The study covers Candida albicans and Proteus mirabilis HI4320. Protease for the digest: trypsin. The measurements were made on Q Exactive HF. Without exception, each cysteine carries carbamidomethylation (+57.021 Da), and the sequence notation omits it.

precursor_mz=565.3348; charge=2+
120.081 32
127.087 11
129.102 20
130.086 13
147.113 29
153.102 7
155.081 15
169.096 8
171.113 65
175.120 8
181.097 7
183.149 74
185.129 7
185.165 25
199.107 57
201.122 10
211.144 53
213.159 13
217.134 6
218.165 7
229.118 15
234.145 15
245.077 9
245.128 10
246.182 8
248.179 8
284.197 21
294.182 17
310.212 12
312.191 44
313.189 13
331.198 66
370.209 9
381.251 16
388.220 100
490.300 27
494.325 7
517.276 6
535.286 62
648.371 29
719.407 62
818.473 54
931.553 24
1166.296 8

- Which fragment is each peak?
  y1 +K at 147.113, y2 +S at 234.145, y3 +P at 331.198, y4 +G at 388.220, y5 +F at 535.286, y6 +L at 648.371, y7 +A at 719.407, y8 +V at 818.473, y9 +L at 931.553, b2 +TP at 199.107, b3 +L at 312.191, y1-18 at 129.102, y1-17 at 130.086, y3-18 at 313.189, y4-18 at 370.209, y5-18 at 517.276, b2-18 at 181.097, b3-18 at 294.182, a2 at 171.113, a3 at 284.197, internal-GP-28 at 127.087, internal-GP at 155.081, internal-PL-28 at 183.149, internal-AL at 185.129, internal-LV-28 at 185.165, internal-PL at 211.144, internal-LV at 213.159, internal-PLV at 310.212, internal-PLVA at 381.251, immonium F at 120.081

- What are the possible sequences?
  TPLVALFGPSK
Assignment confidence: 99%
Close rivals: none in contention

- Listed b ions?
  b2 and b3.

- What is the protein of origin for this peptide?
  Lipopolysaccharide core biosynthesis glycosyl transferase (waaQ, B4F124, Proteus mirabilis), residues 290 to 300.

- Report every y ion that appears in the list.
  y1, y2, y3, y4, y5, y6, y7, y8 and y9.

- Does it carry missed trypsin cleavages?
  None.